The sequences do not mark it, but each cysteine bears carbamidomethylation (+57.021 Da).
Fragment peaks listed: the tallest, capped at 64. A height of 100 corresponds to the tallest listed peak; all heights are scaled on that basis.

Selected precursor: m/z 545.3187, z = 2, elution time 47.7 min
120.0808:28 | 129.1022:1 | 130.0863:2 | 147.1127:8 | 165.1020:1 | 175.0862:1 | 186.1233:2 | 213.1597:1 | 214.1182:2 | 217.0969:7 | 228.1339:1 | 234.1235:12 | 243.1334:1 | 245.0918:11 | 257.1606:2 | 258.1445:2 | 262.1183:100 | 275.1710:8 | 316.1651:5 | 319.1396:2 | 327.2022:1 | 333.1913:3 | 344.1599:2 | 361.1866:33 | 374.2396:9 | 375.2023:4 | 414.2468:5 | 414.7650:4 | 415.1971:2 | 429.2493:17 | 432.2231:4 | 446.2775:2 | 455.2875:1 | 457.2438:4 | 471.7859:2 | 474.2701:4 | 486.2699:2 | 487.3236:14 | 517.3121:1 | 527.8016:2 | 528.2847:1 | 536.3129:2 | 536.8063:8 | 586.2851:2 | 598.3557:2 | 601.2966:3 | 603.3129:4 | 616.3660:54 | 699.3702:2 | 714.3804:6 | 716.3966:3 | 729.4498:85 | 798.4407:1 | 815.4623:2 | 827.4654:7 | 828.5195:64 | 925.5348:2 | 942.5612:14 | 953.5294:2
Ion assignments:
b2: 262.1183
y6: 729.4498
y7: 828.5195
y5: 616.3660
b3: 361.1866
Imm-F: 120.0808
y8: 942.5612
y4: 487.3236
a2: 234.1235
b2-NH3: 245.0918
y3: 374.2396
parent-NH3++: 536.8063
y1: 147.1127
y2: 275.1710
b4: 474.2701
b4-NH3: 457.2438
b5: 603.3129
y7++: 414.7650
b6: 716.3966
a3: 333.1913
y2-NH3: 258.1445
b5-NH3: 586.2851
y2-H2O: 257.1606
b3-NH3: 344.1599
parent-H2O++: 536.3129
y5-H2O: 598.3557
int. NV-CO: 186.1233
y8++: 471.7859
b6-NH3: 699.3702
int. NV: 214.1182
y1-NH3: 130.0863
a4: 446.2775
y8-NH3: 925.5348
b7: 815.4623
b7-NH3: 798.4407
y1-H2O: 129.1022
int. VLEI: 455.2875
int. LE: 243.1334
int. NVL: 327.2022
int. VL: 213.1597
int. VQ: 228.1339
Top hit: FNVLEIVQK (near certain, 99%)
Calculated mass: 1088.6230 Da; Explained intensity: 88%; Neutral mass: 1088.623 Da; Residues whose order the peaks leave open: none

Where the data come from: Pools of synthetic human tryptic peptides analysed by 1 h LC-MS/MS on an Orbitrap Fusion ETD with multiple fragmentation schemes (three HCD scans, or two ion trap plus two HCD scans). The sample: run type: standard. Fragmentation was done with HCD. No biological sample was used; the peptides were synthesised.